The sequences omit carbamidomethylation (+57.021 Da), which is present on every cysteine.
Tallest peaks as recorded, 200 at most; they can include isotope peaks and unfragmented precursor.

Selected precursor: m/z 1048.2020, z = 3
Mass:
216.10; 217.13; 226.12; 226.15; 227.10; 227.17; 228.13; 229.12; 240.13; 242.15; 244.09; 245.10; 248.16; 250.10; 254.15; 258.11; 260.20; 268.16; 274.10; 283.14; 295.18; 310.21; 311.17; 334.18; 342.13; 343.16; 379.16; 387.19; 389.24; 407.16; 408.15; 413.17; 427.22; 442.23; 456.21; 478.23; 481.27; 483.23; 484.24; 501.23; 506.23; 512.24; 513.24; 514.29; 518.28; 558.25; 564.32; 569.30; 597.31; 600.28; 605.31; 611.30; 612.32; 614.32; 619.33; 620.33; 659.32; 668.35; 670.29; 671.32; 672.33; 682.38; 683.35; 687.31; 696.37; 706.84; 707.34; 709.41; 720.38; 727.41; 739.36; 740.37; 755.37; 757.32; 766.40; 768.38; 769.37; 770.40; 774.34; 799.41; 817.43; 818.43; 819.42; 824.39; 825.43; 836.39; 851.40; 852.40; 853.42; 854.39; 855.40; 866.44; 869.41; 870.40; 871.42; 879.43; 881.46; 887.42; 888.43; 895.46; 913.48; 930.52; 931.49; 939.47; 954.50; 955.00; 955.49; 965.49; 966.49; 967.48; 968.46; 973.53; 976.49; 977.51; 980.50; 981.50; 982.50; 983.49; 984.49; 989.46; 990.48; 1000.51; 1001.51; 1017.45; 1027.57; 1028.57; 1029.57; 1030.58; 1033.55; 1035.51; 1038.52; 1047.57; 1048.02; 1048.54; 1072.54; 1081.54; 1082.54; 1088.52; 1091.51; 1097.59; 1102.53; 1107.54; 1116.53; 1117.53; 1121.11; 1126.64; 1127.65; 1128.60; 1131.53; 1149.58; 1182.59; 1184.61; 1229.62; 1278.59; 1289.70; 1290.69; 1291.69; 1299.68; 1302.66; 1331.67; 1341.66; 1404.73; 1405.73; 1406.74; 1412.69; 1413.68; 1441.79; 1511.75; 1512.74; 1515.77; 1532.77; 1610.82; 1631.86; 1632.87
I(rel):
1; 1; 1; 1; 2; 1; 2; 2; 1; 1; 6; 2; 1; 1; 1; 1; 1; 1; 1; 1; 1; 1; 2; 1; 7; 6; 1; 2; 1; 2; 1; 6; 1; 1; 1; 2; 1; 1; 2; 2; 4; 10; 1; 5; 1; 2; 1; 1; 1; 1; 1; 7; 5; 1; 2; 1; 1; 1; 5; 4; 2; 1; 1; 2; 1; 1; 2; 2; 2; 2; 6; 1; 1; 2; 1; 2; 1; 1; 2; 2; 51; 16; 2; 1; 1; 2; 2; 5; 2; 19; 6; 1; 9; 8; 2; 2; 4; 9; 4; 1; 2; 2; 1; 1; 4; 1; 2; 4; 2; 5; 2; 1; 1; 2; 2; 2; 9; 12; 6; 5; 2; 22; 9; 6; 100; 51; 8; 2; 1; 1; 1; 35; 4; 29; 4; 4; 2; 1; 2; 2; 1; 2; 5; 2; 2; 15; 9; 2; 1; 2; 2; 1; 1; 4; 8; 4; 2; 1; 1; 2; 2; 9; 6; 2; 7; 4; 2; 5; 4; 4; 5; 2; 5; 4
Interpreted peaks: 260.20 is y2 +LK, 389.24 is y3 +E, 518.28 is y4 +E, 619.33 is y5 +T, 720.38 is y6 +T, 817.43 is y7 +P, 930.52 is y8 +I, 1027.57 is y9 +P, 514.29 is y9++, 1126.64 is y10 +V, 1289.70 is y11 +Y, 1404.73 is y12 +D, 1532.77 is y13 +Q, 1631.86 is y14 +V, 1128.60 is y20++, 274.10 is b3 +SGE, 387.19 is b4 +L, 501.23 is b5 +N, 687.31 is b6 +W, 774.34 is b7 +S, 887.42 is b8 +L, 1000.51 is b9 +L, 1341.66 is b12 +PED, 1412.69 is b13 +A, 1511.75 is b14 +V, 1610.82 is b15 +V, 799.41 is y7-H2O, 913.48 is y8-NH3, 1515.77 is y13-NH3, 670.29 is b6-NH3, 757.32 is b7-NH3, 869.41 is b8-H2O, 870.40 is b8-NH3, 982.50 is b9-H2O, 983.49 is b9-NH3, 659.32 is a6, 216.10 is int(QD-CO), 227.10 is int(PE), 227.17 is int(LL), 228.13 is int(LN), 244.09 is int(QD), 310.21 is int(VPI), 342.13 is int(PED), 343.16 is int(VQD), 407.16 is int(QDY), 413.17 is int(PEDA), 442.23 is int(VVQD), 506.23 is int(VQDY), 512.24 is int(PEDAV), 558.25 is int(PTTEE), 245.10 is int(QD) isotope, 513.24 is int(PEDAV) isotope, 620.33 is y5 isotope, 818.43 is y7 isotope, 871.42 is b8-NH3 isotope, 888.43 is b8 isotope, 984.49 is b9-NH3 isotope, 1001.51 is b9 isotope, 1028.57 is y9 isotope, 1029.57 is y9 2nd isotope, 1030.58 is y9 3rd isotope, 1405.73 is y12 isotope, 1406.74 is y12 2nd isotope, 1413.68 is b13 isotope, 1632.87 is y14 isotope
Call: SGELNWSLLPEDAVVQDYVPIPTTEELK
Confidence: near certain, 99%
Modified residues: none | Precursor mass error: +2.7 ppm | Taxon: Homo sapiens | Residues the ladder does not order: S1-E3, P10-D12, L27-K28

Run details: Organism of origin: Homo sapiens. Sample details: material: lung tissue; clinical group: lung adenocarcinoma tumor; method: nanoLC-MS/MS, Q Exactive Plus, data-dependent, label-free. Fragmentation was carried out by HCD.